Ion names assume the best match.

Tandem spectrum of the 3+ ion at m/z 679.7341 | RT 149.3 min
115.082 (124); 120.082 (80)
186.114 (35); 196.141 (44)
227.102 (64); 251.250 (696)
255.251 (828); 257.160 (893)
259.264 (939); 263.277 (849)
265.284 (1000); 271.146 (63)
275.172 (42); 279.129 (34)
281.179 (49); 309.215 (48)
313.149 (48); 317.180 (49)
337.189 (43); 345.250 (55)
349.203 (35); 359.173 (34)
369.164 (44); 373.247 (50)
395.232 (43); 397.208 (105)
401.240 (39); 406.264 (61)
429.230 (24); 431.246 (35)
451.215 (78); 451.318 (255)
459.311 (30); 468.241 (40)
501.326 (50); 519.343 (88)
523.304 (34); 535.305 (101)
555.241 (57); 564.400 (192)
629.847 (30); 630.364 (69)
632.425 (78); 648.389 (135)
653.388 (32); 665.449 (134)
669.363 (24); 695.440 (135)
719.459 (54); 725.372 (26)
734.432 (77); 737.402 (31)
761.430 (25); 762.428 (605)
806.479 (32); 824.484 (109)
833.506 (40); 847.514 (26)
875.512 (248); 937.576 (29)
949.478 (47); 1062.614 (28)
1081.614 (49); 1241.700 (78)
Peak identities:
* 451.318 = y1 +K[TMTpro]
* 564.400 = y2 +L
* 695.440 = y3 +M
* 824.484 = y4 +E
* 937.576 = y5 +L
* 406.264 = b1 +[TMTpro]-T
* 535.305 = b2 +E
* 648.389 = b3 +L
* 762.428 = b4 +N
* 875.512 = b5 +L
* 806.479 = y4-H2O
* 734.432 = a4
* 847.514 = a5
First choice: [TMTpro]-TELNLPQLEMLK[TMTpro], 99%
PTMs: a TMTpro tag on the N-terminus and a TMTpro tag on K12; Elemental formula: C79[13C]14H159N17[15N]4O26S; Theoretical neutral mass: 2036.1837 Da; Precursor mass error: -1.6 ppm; Matched intensity: 21%; Bonds covered: 10 of 11; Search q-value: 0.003; From protein: Prefoldin subunit 5 (Pfdn5, G3HV50); Neutral mass: 2036.180 Da; Residues whose order the peaks leave open: P6-Q7

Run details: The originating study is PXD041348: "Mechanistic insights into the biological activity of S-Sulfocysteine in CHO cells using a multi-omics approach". The sample was sourced from Cricetulus griseus. Recorded for this sample: run type: fraction series; strain: CHO-K1 GS; material: cells; extract: tryptic peptides, high pH reversed-phase fraction; fraction: fraction 3. Protease for the digest: trypsin. MS/MS acquired on timsTOF Pro.